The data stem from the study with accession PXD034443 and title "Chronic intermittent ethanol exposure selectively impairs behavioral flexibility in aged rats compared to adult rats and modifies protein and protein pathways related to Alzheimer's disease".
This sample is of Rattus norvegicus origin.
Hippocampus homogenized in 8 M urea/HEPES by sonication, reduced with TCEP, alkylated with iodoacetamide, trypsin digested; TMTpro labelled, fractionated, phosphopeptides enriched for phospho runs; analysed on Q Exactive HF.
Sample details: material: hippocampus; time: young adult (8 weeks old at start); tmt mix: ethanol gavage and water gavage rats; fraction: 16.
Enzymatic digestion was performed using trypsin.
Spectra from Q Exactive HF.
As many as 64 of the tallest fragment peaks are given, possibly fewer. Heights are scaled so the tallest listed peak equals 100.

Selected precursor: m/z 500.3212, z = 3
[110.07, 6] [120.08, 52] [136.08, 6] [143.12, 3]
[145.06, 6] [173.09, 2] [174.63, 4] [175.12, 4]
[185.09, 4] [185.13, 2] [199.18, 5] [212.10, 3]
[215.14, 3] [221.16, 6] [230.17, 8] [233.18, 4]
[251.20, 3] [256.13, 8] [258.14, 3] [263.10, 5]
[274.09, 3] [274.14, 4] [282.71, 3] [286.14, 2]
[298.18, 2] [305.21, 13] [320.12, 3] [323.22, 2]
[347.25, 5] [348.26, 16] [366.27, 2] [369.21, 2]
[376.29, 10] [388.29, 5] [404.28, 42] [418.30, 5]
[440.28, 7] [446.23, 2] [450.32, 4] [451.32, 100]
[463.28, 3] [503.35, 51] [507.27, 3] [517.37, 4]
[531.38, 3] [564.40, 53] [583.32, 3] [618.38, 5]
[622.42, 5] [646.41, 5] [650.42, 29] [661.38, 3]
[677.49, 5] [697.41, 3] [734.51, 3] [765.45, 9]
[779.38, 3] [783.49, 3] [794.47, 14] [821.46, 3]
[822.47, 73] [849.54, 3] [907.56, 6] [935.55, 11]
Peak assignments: 451.32 (y(1) +K(tmtpro)); 564.40 (y(2) +L); 282.71 (y(2)++); 677.49 (y(3) +L); 734.51 (y(4) +G); 849.54 (y(5) +N(deam)); 404.28 (b(1) +(tmtpro)-V); 503.35 (b(2) +V); 650.42 (b(3) +F); 765.45 (b(4) +N(deam)); 822.47 (b(5) +G); 935.55 (b(6) +L); 376.29 (a(1)); 622.42 (a(3)); 794.47 (a(5)); 907.56 (a(6)); 263.10 (internal FN(deam)); 286.14 (internal N(deam)GL); 320.12 (internal FN(deam)G); 120.08 (imm F); 305.21 (cleaved tag)
Candidate peptides:
1. (tmtpro)-VVFN(deam)GLLK(tmtpro) (confidence 99%)
Elemental formula: C59[13C]14H121N11[15N]4O17 | Calculated monoisotopic mass: 1497.9416 Da | Matched intensity: 73% | Protein: Protein kinase C epsilon type (Prkce, P09216) | Protein positions: 2-9 | Species: Rattus norvegicus | Neutral mass: 1497.942 Da | Residues whose order the peaks leave open: none